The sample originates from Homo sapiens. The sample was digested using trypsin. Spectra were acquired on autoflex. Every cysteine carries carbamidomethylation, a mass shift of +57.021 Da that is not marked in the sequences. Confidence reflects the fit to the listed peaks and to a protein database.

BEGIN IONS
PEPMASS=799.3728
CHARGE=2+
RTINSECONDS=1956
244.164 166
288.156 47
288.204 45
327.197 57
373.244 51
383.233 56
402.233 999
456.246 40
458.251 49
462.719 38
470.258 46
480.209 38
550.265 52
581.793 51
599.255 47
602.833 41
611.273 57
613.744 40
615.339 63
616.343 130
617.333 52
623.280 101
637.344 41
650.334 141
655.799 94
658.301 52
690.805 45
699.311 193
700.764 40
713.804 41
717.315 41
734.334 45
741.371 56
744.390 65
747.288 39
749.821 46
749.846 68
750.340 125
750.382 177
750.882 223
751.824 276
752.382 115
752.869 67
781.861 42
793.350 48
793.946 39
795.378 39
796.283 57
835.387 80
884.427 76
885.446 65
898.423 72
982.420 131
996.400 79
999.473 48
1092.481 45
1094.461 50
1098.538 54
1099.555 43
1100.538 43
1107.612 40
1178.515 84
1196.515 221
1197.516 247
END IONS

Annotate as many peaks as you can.
b3 288.156
b4-H2O 383.233
y4 402.233
b5-H2O 470.258
y11-H3PO4^2 550.265
y11^2 599.255
y6 615.339
y13-H3PO4^2 650.334
y12^2 655.799
y13-NH3^2 690.805
y13^2 699.311
y7 744.390
precursor-H3PO4^2 750.382
precursor-H3PO4^2 isotope 750.882
b9-H3PO4 885.446
y9 982.420
b10-H3PO4 999.473
y10-H2O 1092.481
b11-H3PO4 1098.538
y11-H3PO4 1099.555
b11-H2O 1178.515
b11 1196.515
y11 1197.516

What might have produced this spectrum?
SISLSQS[+79.9663]AENVPASK (prob. 0.95)

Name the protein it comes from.
Guanine nucleotide exchange factor subunit RIC1 (RIC1, Q4ADV7), residues 1015 to 1029.

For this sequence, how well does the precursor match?
We calculate m/z 799.3771, so the error is -5.4 ppm.

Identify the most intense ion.
m/z 402.233, ion y4, the last 4 residues (PASK), charge 1+.

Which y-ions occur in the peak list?
y4, y6, y7, y9, y11, y12 and y13.